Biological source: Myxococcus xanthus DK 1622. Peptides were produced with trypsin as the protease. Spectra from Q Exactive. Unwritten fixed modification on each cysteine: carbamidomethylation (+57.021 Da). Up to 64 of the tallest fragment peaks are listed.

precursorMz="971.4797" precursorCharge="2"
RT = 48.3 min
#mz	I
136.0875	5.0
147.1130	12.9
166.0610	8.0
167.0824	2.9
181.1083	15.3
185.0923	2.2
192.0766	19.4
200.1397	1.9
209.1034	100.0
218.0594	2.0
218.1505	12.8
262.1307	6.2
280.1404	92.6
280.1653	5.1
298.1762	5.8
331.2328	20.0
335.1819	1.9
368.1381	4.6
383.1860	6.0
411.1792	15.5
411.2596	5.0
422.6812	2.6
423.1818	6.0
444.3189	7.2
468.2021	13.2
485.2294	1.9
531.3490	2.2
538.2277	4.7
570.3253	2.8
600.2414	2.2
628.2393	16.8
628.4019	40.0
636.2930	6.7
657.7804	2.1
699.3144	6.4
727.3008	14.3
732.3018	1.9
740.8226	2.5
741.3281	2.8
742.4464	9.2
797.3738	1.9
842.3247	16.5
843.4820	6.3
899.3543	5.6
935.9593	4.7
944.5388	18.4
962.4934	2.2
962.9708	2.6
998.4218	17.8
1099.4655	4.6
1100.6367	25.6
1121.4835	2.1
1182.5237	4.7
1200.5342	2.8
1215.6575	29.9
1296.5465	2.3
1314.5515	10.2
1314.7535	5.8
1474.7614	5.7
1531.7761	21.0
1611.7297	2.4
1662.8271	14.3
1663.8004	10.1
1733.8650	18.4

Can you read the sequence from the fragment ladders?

The precursor at m/z 971.4797 with charge 2+ has a neutral mass of 1940.945 Da.

y series (read from the C-terminus; start 19.018, water plus a proton):
y1 147.1130: +128.0952 = K
y2 218.1505: +71.0375 = A
y3 331.2328: +113.0823 = L/I
y4 444.3189: +113.0861 = L/I
y5 531.3490: +87.0301 = S
y6 628.4019: +97.0529 = P
y7 742.4464: +114.0445 = N
y8 843.4820: +101.0356 = T
y9 944.5388: +101.0568 = T
y? 1100.6367: +156.0979 = a gap that may be R, or G + V (this step gives no order)
y? 1215.6575: +115.0208 = D
y? 1474.7614: +259.1039 = a gap that may be C(+57.02) + V, or M + Q (this step gives no order)
y? 1531.7761: +57.0147 = G
y? 1662.8271: +131.0510 = M
y? 1733.8650: +71.0379 = A
Spacing between the final y ion and MH+: 208.09 = a gap that may be A + H (this step gives no order)

b series, read from the N-terminus, beginning at a proton (1.007):
b2 209.1034: +208.0961 = a gap that may be A + H (this step gives no order)
b3 280.1404: +71.0370 = A
b4 411.1792: +131.0388 = M
b5 468.2021: +57.0229 = G
b6 628.2393: +160.0372 = C(+57.02)
b7 727.3008: +99.0615 = V
b8 842.3247: +115.0239 = D
b9 899.3543: +57.0296 = G
b10 998.4218: +99.0675 = V
b11 1099.4655: +101.0437 = T
b13 1314.5515: +215.0860 = a gap that may be N + T, or Q + S (this step gives no order)
b? 1611.7297: +297.1782 = an open gap
Going from the last b ion to the whole peptide (MH+ minus water): 312.21 = perhaps R + R

The steps fix <208.0961>AMGCVDGVTTNPSLLAK, where a mass stands for residues that they leave open. I and L are not distinguished.

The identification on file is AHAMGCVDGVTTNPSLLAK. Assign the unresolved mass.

AH weighs 208.096, for the gap of 208.0961.
Calculated mass 1940.945 Da; observed 1940.945 Da.

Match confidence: confident
Interpreted peaks: 147.1130: y_1; 167.0824: internal-PS-H2O; 181.1083: a_2; 185.0923: internal-PS; 200.1397: y_2-H2O; 209.1034: b_2; 218.0594: internal-GC; 218.1505: y_2; 262.1307: b_3-H2O; 280.1404: b_3; 280.1653: internal-PSL-H2O; 298.1762: internal-PSL; 331.2328: y_3; 383.1860: a_4; 411.1792: b_4; 411.2596: internal-PSLL; 444.3189: y_4; 468.2021: b_5; 531.3490: y_5; 600.2414: a_6; 628.2393: b_6; 628.4019: y_6; 657.7804: b_13++; 727.3008: b_7; 740.8226: b_15-H2O++; 741.3281: b_15-H2O++ isotope; 742.4464: y_7; 797.3738: b_16-H2O++; 842.3247: b_8; 843.4820: y_8; 899.3543: b_9; 935.9593: y_18++; 944.5388: y_9; 962.9708: parent-NH3++; 998.4218: b_10; 1099.4655: b_11; 1100.6367: y_11; 1215.6575: y_12; 1296.5465: b_13-H2O; 1314.5515: b_13; 1474.7614: y_14; 1531.7761: y_15; 1611.7297: b_16; 1662.8271: y_16; 1733.8650: y_17